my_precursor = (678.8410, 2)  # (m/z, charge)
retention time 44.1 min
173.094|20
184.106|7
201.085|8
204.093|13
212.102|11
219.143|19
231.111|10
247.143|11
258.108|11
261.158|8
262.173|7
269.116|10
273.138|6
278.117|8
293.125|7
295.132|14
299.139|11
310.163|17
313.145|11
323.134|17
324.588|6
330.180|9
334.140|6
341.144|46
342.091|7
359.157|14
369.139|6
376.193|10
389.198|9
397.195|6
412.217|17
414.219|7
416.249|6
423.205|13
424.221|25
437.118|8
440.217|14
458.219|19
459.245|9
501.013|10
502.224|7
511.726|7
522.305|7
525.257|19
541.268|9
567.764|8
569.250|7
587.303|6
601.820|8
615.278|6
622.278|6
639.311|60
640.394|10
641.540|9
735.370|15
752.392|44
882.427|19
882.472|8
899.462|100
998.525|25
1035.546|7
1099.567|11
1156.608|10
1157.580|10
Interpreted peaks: 261.158 = y2, 424.221 = y3, 525.257 = y4, 639.311 = y5, 752.392 = y6, 899.462 = y7, 998.525 = y8, 1099.567 = y9, 1156.608 = y10, 201.085 = b2, 258.108 = b3, 359.157 = b4, 458.219 = b5, 622.278 = y5-NH3, 735.370 = y6-NH3, 882.427 = y7-NH3, 341.144 = b4-H2O, 440.217 = b5-H2O, 173.094 = a2, 247.143 = VF internal
Top hit: EAGTVFINTYNK
Est. probability: 99%
Modified residues: none | Elemental formula: C61H93N15O20 | Precursor mass error: -3.4 ppm | Cleavages seen: 9 of 11 | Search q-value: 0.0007 | Protein's organism: Rattus norvegicus | Neutral mass: 1355.667 Da | Termini: one end was not made by the enzyme | Residues whose order the peaks leave open: E1-A2, N11-K12

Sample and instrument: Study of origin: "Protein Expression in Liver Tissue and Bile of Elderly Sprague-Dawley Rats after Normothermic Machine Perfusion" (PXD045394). Species of origin: Rattus norvegicus. Sample conditions: strain: Sprague-Dawley; material: liver tissue. Digestion enzyme: trypsin. Measured on impact II.